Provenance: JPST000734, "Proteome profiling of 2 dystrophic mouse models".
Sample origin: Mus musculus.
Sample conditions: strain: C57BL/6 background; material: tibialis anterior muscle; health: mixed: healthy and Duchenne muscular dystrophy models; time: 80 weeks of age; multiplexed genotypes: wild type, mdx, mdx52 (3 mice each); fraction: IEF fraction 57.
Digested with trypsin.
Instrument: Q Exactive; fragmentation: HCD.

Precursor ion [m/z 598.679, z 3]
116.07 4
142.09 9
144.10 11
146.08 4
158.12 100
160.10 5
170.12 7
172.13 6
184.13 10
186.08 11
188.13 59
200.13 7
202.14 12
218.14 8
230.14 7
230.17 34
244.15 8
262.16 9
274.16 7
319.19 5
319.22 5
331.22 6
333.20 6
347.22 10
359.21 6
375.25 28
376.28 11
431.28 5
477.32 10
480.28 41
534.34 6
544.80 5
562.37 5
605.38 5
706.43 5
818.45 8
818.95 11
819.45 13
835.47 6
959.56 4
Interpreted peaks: 376.28 -> y1+ +K(tmt), 477.32 -> y2+ +T, 605.38 -> y3+ +Q, 706.43 -> y4+ +T, 835.47 -> y5+ +E, 359.21 -> b1+ +(tmt)-E, 959.56 -> b4+ +K(tmt)QD, 480.28 -> b4++, 544.80 -> b5++ +E, 818.45 -> y5-NH3+, 331.22 -> a1+, 230.17 -> intact tag
Candidate: (tmt)-EK(tmt)QDETQTK(tmt)
Conf.: 0.99
Modifications: a TMT 6/10/11-plex tag on the N-terminus, a TMT 6/10/11-plex tag on K2 and a TMT 6/10/11-plex tag on K9 | Formula: C68[13C]12H135N16[15N]3O26 | Monoisotopic mass: 1793.0139 Da | Protein: Catenin alpha-1 (Ctnna1, P26231) | Neutral mass: 1793.015 Da